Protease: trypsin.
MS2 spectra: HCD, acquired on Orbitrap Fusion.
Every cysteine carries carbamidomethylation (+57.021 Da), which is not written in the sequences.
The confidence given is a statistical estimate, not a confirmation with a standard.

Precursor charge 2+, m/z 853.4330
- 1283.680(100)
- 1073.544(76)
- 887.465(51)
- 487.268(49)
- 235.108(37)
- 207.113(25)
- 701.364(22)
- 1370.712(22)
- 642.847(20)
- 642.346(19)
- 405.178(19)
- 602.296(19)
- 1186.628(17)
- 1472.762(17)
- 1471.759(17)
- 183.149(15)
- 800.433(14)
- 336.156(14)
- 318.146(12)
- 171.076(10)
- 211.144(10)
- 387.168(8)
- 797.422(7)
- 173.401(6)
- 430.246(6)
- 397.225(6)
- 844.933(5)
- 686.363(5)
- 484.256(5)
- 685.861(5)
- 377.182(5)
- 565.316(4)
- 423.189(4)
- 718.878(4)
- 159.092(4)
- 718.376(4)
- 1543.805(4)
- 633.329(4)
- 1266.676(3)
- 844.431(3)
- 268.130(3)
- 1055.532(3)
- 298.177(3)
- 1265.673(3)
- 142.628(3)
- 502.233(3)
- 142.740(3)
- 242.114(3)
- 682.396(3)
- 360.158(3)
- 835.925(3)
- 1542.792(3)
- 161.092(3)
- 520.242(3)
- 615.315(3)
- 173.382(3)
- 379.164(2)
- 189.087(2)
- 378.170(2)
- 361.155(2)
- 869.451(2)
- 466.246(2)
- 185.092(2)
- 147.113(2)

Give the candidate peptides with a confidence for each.
YATSPIWSVVDGPWK (99%)

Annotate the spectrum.
147.113 is y1; 159.092 is W immonium; 161.092 is internal TS-CO; 171.076 is internal TS-H2O; 183.149 is internal PI-CO; 185.092 is internal SP; 189.087 is internal TS; 207.113 is a2; 211.144 is internal PI; 235.108 is b2; 298.177 is internal SPI; 318.146 is b3-H2O; 336.156 is b3; 397.225 is internal PIW; 405.178 is b4-H2O; 423.189 is b4; 430.246 is y3; 484.256 is internal SPIW; 487.268 is y4; 502.233 is b5-H2O; 520.242 is b5; 602.296 is y5; 615.315 is b6-H2O; 633.329 is b6; 642.346 is y11²⁺; 642.847 is y11²⁺ iso1; 682.396 is internal PIWSVV; 685.861 is y12²⁺; 686.363 is y12²⁺ iso1; 701.364 is y6; 800.433 is y7; 844.431 is precursor-H2O²⁺; 844.933 is precursor-H2O²⁺ iso1; 869.451 is y8-H2O; 887.465 is y8; 1055.532 is y9-H2O; 1073.544 is y9; 1186.628 is y10; 1265.673 is y11-H2O; 1266.676 is y11-H2O iso1; 1283.680 is y11; 1370.712 is y12; 1471.759 is y13; 1472.762 is y13 iso1; 1542.792 is y14; 1543.805 is y14 iso1

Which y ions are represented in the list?
y1, y3, y4, y5, y6, y7, y8, y9, y10, y11, y12, y13 and y14.

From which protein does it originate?
Periplasmic oligopeptide-binding protein (oppA, A0A0D8FXN5), residues 254 to 268; the same sequence is also encoded elsewhere (other genes: 1).

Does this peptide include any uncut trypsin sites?
No.

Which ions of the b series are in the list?
b2, b3, b4, b5 and b6.